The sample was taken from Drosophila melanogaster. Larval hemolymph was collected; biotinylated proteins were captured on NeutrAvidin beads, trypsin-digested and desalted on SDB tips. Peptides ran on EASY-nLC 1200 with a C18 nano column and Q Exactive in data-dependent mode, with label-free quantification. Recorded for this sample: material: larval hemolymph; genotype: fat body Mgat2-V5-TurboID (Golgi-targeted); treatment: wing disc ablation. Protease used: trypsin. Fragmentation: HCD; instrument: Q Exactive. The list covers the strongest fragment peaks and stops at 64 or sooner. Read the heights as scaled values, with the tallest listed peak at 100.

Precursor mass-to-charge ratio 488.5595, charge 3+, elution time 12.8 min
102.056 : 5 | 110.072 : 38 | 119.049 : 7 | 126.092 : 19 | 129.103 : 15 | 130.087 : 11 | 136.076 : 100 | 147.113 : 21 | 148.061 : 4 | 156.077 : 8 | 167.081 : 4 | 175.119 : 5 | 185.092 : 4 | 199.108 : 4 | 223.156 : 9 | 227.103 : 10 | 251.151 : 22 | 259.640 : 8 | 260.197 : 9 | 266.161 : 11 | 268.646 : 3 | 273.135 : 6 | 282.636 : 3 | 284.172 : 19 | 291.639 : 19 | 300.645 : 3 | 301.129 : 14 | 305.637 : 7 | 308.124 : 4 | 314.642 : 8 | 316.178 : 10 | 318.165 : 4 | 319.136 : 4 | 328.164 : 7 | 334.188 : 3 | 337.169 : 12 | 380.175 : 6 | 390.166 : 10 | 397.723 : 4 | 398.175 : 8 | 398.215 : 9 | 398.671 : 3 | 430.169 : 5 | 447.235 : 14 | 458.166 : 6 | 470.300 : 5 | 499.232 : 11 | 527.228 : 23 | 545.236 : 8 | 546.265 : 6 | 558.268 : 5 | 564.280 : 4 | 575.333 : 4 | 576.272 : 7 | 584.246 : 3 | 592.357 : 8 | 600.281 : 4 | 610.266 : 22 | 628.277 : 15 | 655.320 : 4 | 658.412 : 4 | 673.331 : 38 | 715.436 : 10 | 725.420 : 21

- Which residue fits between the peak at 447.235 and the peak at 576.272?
  The separation is 129.037, consistent with glutamate (E) at residue mass 129.043.

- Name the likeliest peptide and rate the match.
  HLM[Oxidation]ETYPEYHK 0.99

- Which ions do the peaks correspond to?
  136.08: immonium Y, 673.33: y5, 110.07: immonium H, 527.23: b4, 251.15: b2, 610.27: b5-H2O, 147.11: y1, 284.17: y2, 628.28: b5, 129.10: y1-H2O, 301.13: int. YH, 447.24: y3, 337.17: y5++, 499.23: a4, 266.16: y2-H2O, 130.09: y1-NH3, 390.17: int. LM[Oxidation]E, 227.10: int. PE, 223.16: a2, 314.64: b5++, 328.16: y5-H2O++, 576.27: y4, 305.64: b5-H2O++, 273.14: int. YH-CO, 380.18: b3-H2O, 102.06: immonium E, 430.17: int. EYH, 558.27: y4-H2O, 655.32: y5-H2O, 199.11: int. PE-CO, 600.28: a5, 564.28: b5-CH4SO, 334.19: b3-CH4SO

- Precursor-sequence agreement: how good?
  The mass error is +1.1 ppm, as the calculated m/z is 488.5590.

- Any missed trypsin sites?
  None present.

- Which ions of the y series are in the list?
  y1, y2, y3, y4 and y5.

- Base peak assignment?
  m/z: 136.076 | Ion: immonium Y | Description: the immonium ion of tyrosine